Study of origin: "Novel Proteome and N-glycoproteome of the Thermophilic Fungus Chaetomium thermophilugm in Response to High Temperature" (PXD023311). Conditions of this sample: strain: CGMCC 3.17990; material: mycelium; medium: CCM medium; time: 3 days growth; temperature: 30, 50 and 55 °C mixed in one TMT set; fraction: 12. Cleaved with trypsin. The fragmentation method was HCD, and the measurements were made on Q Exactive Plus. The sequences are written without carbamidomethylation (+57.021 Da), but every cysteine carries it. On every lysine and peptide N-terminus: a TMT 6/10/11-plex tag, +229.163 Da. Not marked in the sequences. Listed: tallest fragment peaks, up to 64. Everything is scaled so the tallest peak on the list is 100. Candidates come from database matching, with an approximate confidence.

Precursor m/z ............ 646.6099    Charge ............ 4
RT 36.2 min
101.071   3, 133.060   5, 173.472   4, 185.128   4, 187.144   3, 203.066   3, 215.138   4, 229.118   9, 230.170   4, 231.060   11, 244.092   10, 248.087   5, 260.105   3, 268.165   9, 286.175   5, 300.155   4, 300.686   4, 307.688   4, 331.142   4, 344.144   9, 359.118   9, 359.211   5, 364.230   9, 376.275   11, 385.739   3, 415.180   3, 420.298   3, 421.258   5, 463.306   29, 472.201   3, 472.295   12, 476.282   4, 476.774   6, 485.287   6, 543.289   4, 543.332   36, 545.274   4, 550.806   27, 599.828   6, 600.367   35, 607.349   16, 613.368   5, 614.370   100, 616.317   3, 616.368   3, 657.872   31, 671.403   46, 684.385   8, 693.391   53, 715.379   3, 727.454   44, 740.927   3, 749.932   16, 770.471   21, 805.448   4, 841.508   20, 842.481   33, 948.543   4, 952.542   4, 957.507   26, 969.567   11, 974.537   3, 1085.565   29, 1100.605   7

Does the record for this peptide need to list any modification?
Modifications to report: none.

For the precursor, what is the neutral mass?
Result 2582.410 Da; calc: (m/z − 1.00728) × 4.

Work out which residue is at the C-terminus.
The residue is lysine (K).

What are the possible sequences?
EIAALDDQLATLMQAVAHSK
Probability correct: 0.99
Competing matches: nothing close

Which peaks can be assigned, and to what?
101.071 (imm. Q), 185.128 (internal IA), 187.144 (internal TL-CO), 203.066 (internal DD-CO), 215.138 (internal TL), 229.118 (internal LD), 230.170 (cleaved tag), 231.060 (internal DD), 244.092 (internal DQ), 260.105 (internal MQ), 268.165 (internal LAT-H2O), 286.175 (internal LAT), 300.155 (internal ALD), 300.686 (y3^2+), 331.142 (internal MQA), 344.144 (internal LDD), 359.118 (internal DDQ), 359.211 (b1), 376.275 (y1), 385.739 (y5^2+), 415.180 (internal ALDD), 421.258 (y6^2+), 463.306 (y2), 472.201 (internal LDDQ), 472.295 (b2), 476.282 (y7-H2O^2+), 476.774 (y7-NH3^2+), 485.287 (y7^2+), 543.332 (b3), 550.806 (y8^2+), 600.367 (y3), 607.349 (y9^2+), 614.370 (b4), 657.872 (y10^2+), 671.403 (y4), 684.385 (y11-H2O^2+), 693.391 (y11^2+), 727.454 (b5), 740.927 (y12-H2O^2+), 749.932 (y12^2+), 770.471 (y5), 805.448 (y13-NH3^2+), 841.508 (y6), 842.481 (b6), 952.542 (y7-NH3), 957.507 (b7), 969.567 (y7), 1085.565 (b8), 1100.605 (y8)

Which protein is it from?
DM2 domain-containing protein (CTHT_0007300, G0RYN3, Chaetomium thermophilum), residues 428 to 447.

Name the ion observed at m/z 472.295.
m/z 472.295 is due to b2, that is, the first 2 residues (EI), charge 1+.

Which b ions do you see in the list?
b1, b2, b3, b4, b5, b6, b7 and b8.

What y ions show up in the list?
y1, y2, y3, y4, y5, y6, y7, y8, y9, y10, y11 and y12.